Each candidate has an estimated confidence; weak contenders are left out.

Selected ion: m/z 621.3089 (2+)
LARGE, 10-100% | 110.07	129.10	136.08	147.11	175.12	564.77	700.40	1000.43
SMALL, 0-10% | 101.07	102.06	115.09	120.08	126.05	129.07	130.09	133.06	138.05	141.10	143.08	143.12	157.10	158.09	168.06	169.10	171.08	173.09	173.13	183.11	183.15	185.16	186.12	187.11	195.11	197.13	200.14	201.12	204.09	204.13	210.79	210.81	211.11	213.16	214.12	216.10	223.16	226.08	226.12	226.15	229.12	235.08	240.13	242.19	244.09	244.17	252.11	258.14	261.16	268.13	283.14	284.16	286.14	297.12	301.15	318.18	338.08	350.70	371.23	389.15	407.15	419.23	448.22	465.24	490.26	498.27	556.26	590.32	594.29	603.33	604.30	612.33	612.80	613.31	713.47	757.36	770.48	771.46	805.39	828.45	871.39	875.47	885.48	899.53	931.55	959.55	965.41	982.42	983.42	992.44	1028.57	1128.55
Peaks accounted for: 147.11 y1 +K, 204.13 y2 +G, 318.18 y3 +N, 465.24 y4 +F, 594.29 y5 +E, 757.36 y6 +Y, 871.39 y7 +N, 1000.43 y8 +E, 564.77 y9²⁺ +K, 242.19 b2 +IK, 371.23 b3 +E, 129.10 y1-H2O, 130.09 y1-NH3, 186.12 y2-H2O, 187.11 y2-NH3, 301.15 y3-NH3, 448.22 y4-NH3, 982.42 y8-H2O, 983.42 y8-NH3, 556.26 y9-NH3²⁺, 612.80 parent-NH3²⁺, 389.15 internal ENY-H2O, 407.15 internal ENY, 102.06 imm(E), 120.08 imm(F), 136.08 imm(Y)
Sequences that fit:
* IKENYEFNGK - 99%
Modified residues: none | Elemental formula: C56H84N14O18 | Calculated mass: 1240.6088 Da | Precursor mass error: -4.5 ppm | Bond coverage: 9 of 9 | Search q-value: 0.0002 | From protein: Long-chain fatty acid transport protein 2 (Slc27a2, O35488) | Neutral mass: 1240.603 Da | Residues the ladder does not order: none
Apparently also in the isolation window: LDQGGAPLAGTNK (2+, m/z 621.33): 229.12 b2, 261.16 y2, 419.23 y4, 490.26 y5, 700.40 y7, 828.45 y9, 885.48 y10

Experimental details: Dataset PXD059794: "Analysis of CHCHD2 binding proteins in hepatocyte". Derived from Mus musculus. The sample: material: primary hepatocytes; genotype: overexpression of human CHCHD2 (adenovirus); extract: co-immunoprecipitation eluate. Enzyme used for proteolysis: trypsin. Acquisition instrument: Q Exactive HF.